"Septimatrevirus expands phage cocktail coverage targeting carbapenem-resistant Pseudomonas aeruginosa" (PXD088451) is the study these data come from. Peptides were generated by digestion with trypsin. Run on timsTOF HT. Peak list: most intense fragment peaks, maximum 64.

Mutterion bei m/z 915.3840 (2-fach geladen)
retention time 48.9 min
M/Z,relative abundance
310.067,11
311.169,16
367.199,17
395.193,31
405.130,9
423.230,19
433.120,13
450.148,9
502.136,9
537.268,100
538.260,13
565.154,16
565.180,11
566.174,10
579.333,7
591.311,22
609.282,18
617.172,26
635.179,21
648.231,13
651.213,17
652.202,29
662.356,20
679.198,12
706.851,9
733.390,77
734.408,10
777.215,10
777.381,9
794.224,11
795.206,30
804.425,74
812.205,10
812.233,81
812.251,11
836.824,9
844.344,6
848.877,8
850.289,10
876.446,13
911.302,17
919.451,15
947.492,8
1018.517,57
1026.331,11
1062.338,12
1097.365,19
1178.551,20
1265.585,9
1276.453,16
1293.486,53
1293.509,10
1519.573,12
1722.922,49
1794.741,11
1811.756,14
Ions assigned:
- y4, 450.15
- y5, 565.18
- y6, 652.20
- y7, 812.23
- y8, 911.30
- y9, 1026.33
- y10, 1097.37
- y12, 1293.49
- y14, 1519.57
- b4, 311.17
- b6, 537.27
- b8, 733.39
- b9, 804.43
- b10, 919.45
- b11, 1018.52
- b12, 1178.55
- b13, 1265.59
- y4-17, 433.12
- y6-17, 635.18
- y7-18, 794.22
- y7-17, 795.21
- y12-17, 1276.45
- PAPE internal, 395.19
- PAPEPV internal, 591.31
Top candidate: AAPAPEPVADVC(+57.02)SDSDND, 99%
Modifications: carbamidomethylation on C12
Calculated mass: 1828.7421 Da
Precursor mass error: +6.2 ppm
Backbone bonds with an ion: 9 of 17
Measured neutral mass: 1828.753 Da
Cleavage: one end was not made by the enzyme